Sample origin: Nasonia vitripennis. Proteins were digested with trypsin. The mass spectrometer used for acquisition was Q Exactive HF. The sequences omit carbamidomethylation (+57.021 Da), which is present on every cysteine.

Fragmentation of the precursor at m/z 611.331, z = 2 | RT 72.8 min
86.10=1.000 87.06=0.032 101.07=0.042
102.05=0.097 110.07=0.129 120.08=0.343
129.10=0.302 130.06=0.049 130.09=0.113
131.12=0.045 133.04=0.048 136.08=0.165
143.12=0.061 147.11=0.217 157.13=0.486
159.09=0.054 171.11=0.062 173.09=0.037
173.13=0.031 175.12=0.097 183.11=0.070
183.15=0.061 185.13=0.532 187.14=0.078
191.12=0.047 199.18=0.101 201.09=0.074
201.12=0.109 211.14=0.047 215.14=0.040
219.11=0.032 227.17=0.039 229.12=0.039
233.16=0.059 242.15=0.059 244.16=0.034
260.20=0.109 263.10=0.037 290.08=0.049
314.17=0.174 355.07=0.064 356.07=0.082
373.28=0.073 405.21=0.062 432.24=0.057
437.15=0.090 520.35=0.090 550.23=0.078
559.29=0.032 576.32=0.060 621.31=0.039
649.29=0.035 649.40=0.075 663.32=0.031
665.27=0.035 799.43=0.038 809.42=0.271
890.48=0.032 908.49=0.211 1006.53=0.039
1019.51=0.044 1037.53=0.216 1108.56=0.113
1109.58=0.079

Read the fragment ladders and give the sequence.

Neutral mass 1220.647 Da (precursor m/z 611.331, 2+).

Starting from water plus a proton (19.018), the y series reads from the C-terminus:
y1 147.11: +128.09 = K
y2 260.20: +113.09 = L/I
y3 373.28: +113.08 = L/I
y4 520.35: +147.07 = F
y6 809.42: +289.07 = tentatively C(+57.02) + E, order unknown
y7 908.49: +99.07 = V
y8 1037.53: +129.04 = E
y9 1108.56: +71.03 = A
Remainder from the last y ion to MH+: 113.09 = L/I

Beginning at a proton (1.007), read the b ions from the N-terminus:
b2 185.13: +184.12 = tentatively A + L/I, order unknown
b3 314.17: +129.04 = E

Result: LAEV[289.07 Da]FLLK, incomplete where a mass is shown. L = Leu or Ile.

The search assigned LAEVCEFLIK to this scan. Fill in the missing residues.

289.07: C(+57.02)E, 289.073 by calculation
Peptide mass: 1220.647 Da (calculated).

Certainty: firm
Peak annotations: 86.10 [imm. L/I] | 102.05 [imm. E] | 120.08 [imm. F] | 129.10 [y1-H2O] | 130.09 [y1-NH3] | 133.04 [imm. C(cam)] | 147.11 [y1] | 157.13 [a2] | 173.09 [int AE-CO] | 185.13 [b2] | 199.18 [int LI-CO] | 201.09 [int AE] | 201.12 [int EV-CO] | 227.17 [int LI] | 229.12 [int EV] | 260.20 [y2] | 290.08 [int CE] | 314.17 [b3] | 373.28 [y3] | 405.21 [y6^2+] | 437.15 [int CEF] | 520.35 [y4] | 550.23 [int CEFL] | 809.42 [y6] | 890.48 [y7-H2O] | 908.49 [y7] | 1019.51 [y8-H2O] | 1037.53 [y8] | 1108.56 [y9]